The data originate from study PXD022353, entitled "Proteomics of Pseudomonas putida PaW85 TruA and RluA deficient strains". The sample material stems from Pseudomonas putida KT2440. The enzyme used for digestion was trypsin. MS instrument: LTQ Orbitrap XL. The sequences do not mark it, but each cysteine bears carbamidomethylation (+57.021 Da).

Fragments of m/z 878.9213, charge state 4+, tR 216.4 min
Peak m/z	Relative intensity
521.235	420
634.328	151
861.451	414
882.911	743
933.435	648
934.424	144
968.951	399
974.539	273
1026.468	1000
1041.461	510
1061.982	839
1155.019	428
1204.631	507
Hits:
- NSGHPVVGLITEWADATGAVETRDEASDLGGTMR [high, 90%]
PTMs: none
Calculated monoisotopic mass: 3511.6638 Da
Mass error: -2.2 ppm
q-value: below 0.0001
Protein match: CTP synthase (pyrG, Q88MG1)
Protein positions: 406-439
Organism: Pseudomonas putida
Observed mass: 3511.656 Da
Identified fragments: 634.328 -> y6, 861.451 -> b9, 882.911 -> y17++, 933.435 -> y18++, 968.951 -> y19++, 974.539 -> b10, 1026.468 -> y20++, 1061.982 -> y21++, 1155.019 -> y22++, 1204.631 -> b12